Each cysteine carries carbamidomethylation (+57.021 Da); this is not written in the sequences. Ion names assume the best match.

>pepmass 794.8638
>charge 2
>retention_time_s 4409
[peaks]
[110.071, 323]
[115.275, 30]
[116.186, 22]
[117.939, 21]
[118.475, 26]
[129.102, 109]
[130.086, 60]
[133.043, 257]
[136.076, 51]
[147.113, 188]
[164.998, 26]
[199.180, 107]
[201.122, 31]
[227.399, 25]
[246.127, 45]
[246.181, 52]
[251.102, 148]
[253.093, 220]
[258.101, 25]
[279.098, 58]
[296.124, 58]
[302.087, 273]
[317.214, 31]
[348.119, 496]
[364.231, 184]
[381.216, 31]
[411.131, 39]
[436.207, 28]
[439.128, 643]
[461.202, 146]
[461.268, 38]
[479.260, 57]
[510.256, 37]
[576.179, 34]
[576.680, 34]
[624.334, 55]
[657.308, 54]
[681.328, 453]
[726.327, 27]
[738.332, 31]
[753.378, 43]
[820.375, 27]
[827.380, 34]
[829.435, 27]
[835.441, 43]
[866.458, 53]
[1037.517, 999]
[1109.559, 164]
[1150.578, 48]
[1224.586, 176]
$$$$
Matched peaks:
129.102	y1-H2O
130.086	y1-NH3
133.043	imm(C(cam))
136.076	imm(Y)
147.113	y1
201.122	y2-NH3
251.102	a2
279.098	b2
381.216	y3
411.131	a3
439.128	b3
510.256	y4
657.308	int. PLTSEE
726.327	y6
827.380	y7
1037.517	y9
ID: DYCIPLTSEEYAK
Probability correct: 99%
Mods: only the fixed ones
Theoretical neutral mass: 1587.7127 Da
Mass error: +0.2 ppm
Cleavages seen: 8 of 12
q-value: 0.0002
Neutral mass: 1587.713 Da
Residues the ladder does not order: D1-Y2, P5-L6, S8-E9, Y11-A12

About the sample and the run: The analysed material came from Arabidopsis thaliana. Sample conditions: strain: Columbia-0; genotype: wild type. Peptides were generated by digestion with trypsin. Instrument: Q Exactive HF; fragmentation: HCD.